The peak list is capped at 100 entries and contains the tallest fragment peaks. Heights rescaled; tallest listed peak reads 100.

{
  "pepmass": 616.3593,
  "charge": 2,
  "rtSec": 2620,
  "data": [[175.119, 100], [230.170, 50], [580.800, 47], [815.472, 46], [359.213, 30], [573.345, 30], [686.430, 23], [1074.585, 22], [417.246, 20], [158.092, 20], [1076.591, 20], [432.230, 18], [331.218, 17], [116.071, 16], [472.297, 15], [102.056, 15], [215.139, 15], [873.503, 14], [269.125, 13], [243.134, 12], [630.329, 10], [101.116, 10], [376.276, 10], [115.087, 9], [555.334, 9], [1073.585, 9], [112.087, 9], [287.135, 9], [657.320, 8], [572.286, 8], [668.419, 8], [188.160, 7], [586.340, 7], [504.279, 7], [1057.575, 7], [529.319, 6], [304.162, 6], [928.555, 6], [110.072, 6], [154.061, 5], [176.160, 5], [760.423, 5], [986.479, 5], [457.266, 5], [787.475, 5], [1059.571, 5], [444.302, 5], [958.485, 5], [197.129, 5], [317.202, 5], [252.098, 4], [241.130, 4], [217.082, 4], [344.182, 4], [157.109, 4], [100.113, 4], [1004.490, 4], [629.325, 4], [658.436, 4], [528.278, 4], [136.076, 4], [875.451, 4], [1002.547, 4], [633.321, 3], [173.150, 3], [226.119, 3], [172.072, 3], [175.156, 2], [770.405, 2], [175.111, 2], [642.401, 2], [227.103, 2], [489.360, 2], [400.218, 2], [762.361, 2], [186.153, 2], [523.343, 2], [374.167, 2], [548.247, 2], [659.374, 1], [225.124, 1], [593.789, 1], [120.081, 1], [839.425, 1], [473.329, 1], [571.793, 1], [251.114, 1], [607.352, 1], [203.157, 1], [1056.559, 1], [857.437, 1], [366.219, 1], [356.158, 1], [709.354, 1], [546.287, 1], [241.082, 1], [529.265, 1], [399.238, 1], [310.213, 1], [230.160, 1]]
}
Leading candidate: [TMT6plex]-ELTLEIER
Reliability: very high
Formula: C51[13C]4H95N12[15N]O18
Theoretical neutral mass: 1230.7023 Da
Mass error: +1.5 ppm
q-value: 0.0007
Source protein: Filamin-A-interacting protein 1 (Filip1, Q9CS72)
Protein's organism: Mus musculus
Residues the ladder does not order: none
Peak annotations: y1 = 175.119, y2 = 304.162, y3 = 417.246, y4 = 546.287, y5 = 659.374, y6 = 760.423, y7 = 873.503, b1 = 359.213, b2 = 472.297, b3 = 573.345, b4 = 686.430, b5 = 815.472, b6 = 928.555, y1-H2O = 157.109, y1-NH3 = 158.092, y2-NH3 = 287.135, y3-H2O = 399.238, y3-NH3 = 400.218, y4-H2O = 528.278, y4-NH3 = 529.265, b3-H2O = 555.334, b4-H2O = 668.419, a1 = 331.218, a2 = 444.302, a4 = 658.436, a5 = 787.475, prec-H2O^2 = 607.352, internal-LT-H2O = 197.129, internal-LT = 215.139, internal-LE-H2O = 225.124, internal-LE = 243.134, internal-TLE = 344.182, internal-LTLE = 457.266, imm. E = 102.056, imm. R-NH3 = 112.087, intact tag = 230.170

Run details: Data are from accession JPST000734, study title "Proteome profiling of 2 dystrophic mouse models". The sample is from Mus musculus. The digest was prepared with trypsin. Mass spectrometer: Q Exactive. Fragmentation method: HCD.